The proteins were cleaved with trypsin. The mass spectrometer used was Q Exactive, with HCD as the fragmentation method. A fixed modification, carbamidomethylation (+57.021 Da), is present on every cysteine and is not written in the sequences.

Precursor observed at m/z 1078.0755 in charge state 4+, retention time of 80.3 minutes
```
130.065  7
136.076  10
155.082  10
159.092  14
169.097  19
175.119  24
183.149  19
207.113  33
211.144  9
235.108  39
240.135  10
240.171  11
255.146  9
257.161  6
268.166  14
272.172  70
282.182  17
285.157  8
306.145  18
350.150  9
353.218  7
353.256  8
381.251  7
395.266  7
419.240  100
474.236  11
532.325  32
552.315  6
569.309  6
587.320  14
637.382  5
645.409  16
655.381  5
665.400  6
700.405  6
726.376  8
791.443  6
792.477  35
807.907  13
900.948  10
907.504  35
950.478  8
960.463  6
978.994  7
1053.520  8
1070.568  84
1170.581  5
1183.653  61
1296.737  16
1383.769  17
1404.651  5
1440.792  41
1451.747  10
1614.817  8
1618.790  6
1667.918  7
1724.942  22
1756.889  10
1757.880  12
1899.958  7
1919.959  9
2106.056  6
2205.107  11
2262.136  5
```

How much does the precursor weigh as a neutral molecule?
From (m/z − 1.00728) × 4 we get 4308.273 Da.

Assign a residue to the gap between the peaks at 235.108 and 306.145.
A difference of 71.037 is observed; it matches alanine (A), residue mass 71.037.

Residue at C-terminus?
Arginine, symbol R.

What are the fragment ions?
136.08 → Imm-Y
155.08 → internal GP
159.09 → Imm-W
169.10 → internal AP
175.12 → y1
183.15 → internal PI-CO
207.11 → a2
211.14 → internal PI
235.11 → b2
240.14 → internal APA
255.15 → y2-NH3
268.17 → internal GPI
272.17 → y2
282.18 → internal PAI
285.16 → internal IGGG
306.15 → b3
350.15 → internal YW
353.22 → internal APAI
381.25 → internal GPII
395.27 → internal PAIL
419.24 → y3
474.24 → b5
532.33 → y4
569.31 → b6-H2O
587.32 → b6
645.41 → y5
700.41 → b7
792.48 → y6
907.50 → y7
1053.52 → b18 2+
1070.57 → y8
1183.65 → y9
1296.74 → y10
1383.77 → y11
1440.79 → y12
1667.92 → y15
1724.94 → y16
1756.89 → b16
1757.88 → b16 isotope
1919.96 → b17
2205.11 → b19
2262.14 → b20

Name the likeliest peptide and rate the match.
1. SFAPAILTGNFTNHWVYWVGPIIGGGLGSLLYDFLLFPR, probability 99%

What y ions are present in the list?
y1, y2, y3, y4, y5, y6, y7, y8, y9, y10, y11, y12, y15 and y16.

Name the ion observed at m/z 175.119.
The peak at m/z 175.119 is y1: the last residue (R), charge 1+.

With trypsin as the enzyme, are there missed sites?
None.